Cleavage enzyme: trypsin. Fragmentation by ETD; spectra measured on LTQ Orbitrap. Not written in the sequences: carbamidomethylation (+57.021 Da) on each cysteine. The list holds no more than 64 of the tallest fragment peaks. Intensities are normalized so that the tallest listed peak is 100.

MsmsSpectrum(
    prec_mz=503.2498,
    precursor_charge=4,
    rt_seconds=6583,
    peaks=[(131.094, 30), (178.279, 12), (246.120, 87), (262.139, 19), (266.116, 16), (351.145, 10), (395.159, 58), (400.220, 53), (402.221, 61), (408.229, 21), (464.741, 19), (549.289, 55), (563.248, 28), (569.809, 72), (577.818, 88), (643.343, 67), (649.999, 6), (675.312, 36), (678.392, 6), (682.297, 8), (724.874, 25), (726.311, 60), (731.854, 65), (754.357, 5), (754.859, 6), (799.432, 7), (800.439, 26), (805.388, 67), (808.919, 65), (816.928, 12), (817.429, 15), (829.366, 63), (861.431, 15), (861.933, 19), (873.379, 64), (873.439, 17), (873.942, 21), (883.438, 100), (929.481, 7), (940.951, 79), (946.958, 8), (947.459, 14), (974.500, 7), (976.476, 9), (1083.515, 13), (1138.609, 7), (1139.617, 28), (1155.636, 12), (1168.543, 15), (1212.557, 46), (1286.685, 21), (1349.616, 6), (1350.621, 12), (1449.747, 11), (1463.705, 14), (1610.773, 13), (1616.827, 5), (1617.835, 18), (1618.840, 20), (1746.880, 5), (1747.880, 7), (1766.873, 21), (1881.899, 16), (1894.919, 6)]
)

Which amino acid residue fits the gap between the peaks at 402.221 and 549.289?
The match is phenylalanine (F): gap 147.068, residue mass 147.068.

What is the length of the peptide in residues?
Residues: 16.

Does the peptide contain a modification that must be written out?
Yes, the following: oxidation on M2.

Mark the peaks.
y2 = 262.139 | y5 = 678.392 | z1 = 131.094 | z2 = 246.120 | z3 = 402.221 | z4 = 549.289 | z6 = 799.432 | z6++ = 400.220 | z7++ = 464.741 | z9 = 1138.609 | z9++ = 569.809 | z10++ = 643.343 | z11++ = 724.874 | z13 = 1616.827 | z13++ = 808.919 | z14++ = 873.439 | z15++ = 946.958 | c2 = 266.116 | c3 = 395.159 | c5 = 563.248 | c6 = 726.311 | c7 = 873.379 | c9 = 1083.515 | c10 = 1212.557 | c11 = 1349.616 | c11++ = 675.312 | c12++ = 731.854 | c13++ = 805.388 | c14++ = 883.438 | c15++ = 940.951 | z6+H = 800.439 | z7+H = 929.481 | z9+H = 1139.617 | z10+H = 1286.685 | z11+H = 1449.747 | z13+H = 1617.835 | z14+H = 1746.880 | z14++ M+1 = 873.942 | z15++ M+1 = 947.459 | z13+H M+1 = 1618.840 | z14+H M+1 = 1747.880

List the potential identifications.
TM(ox)EAPYFLPEHIFRDK [0.99]

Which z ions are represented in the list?
z1, z2, z3, z4, z6, z7, z9, z10, z11, z13, z14 and z15.